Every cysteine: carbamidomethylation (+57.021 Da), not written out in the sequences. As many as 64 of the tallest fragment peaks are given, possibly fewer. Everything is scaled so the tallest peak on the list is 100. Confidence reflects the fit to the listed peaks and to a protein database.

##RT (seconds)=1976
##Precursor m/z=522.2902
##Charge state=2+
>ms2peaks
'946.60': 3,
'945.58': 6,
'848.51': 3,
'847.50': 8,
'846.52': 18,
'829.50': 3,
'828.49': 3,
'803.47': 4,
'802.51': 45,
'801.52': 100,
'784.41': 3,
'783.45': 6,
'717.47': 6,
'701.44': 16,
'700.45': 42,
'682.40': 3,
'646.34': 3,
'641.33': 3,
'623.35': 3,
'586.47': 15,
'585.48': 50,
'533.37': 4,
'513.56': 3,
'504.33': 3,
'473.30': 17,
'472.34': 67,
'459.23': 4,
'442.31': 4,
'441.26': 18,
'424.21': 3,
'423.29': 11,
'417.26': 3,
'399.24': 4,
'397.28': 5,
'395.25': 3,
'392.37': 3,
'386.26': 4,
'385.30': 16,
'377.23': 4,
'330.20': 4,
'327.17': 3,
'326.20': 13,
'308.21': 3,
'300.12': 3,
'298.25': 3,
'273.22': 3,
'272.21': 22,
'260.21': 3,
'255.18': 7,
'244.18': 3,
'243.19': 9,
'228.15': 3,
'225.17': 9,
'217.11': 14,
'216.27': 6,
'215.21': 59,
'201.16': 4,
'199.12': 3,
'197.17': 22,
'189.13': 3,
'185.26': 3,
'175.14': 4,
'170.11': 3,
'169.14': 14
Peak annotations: 175.14 y1 +R | 272.21 y2 +P | 385.30 y3 +L | 472.34 y4 +S | 585.48 y5 +L | 700.45 y6 +D | 801.52 y7 +T | 243.19 b2 +EI | 459.23 b4 +TD | 255.18 y2-NH3 | 682.40 y6-H2O | 783.45 y7-H2O | 225.17 b2-H2O | 326.20 b3-H2O | 441.26 b4-H2O | 641.33 b6-H2O | 215.21 a2 | 386.26 y3 13C | 442.31 b4-H2O 13C | 473.30 y4 13C | 586.47 y5 13C | 701.44 y6 13C | 802.51 y7 13C
Potential peptides:
  EITDLSLPR (99%)
Molecular formula: C45H78N12O16 | Theoretical neutral mass: 1042.5659 Da | Error: -0.0 ppm | Backbone bonds with an ion: 7 of 8 | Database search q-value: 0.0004 | Measured neutral mass: 1042.566 Da | Order taken from the database: E1-I2

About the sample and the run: Recorded for this sample: organism: enrichment culture (Acetobacterium wieringae and Comamonas sp.); material: cells; medium: H2/bicarbonate minimal medium; treatment: isoprene; time: 10 days. The sample was digested using trypsin. Run on Orbitrap Fusion Lumos, fragmented with HCD. Expect fragment mass errors of up to 0.5 m/z.